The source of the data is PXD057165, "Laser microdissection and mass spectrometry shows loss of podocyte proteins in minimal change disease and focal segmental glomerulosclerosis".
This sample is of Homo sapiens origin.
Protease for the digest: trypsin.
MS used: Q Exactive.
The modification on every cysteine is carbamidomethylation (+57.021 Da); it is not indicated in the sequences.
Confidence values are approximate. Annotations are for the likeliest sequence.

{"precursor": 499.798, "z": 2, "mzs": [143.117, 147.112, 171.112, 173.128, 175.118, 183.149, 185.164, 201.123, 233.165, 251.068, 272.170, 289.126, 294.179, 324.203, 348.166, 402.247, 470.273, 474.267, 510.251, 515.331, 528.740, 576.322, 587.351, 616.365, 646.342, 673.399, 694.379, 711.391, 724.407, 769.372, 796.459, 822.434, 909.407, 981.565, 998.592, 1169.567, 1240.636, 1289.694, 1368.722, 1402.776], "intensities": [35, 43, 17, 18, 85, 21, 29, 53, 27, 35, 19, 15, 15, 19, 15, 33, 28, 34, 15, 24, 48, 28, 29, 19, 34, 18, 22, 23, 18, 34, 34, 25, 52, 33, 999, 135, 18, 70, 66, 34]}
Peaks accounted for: nothing assigned
Sequence: no confident match
Observed mass: 997.581 Da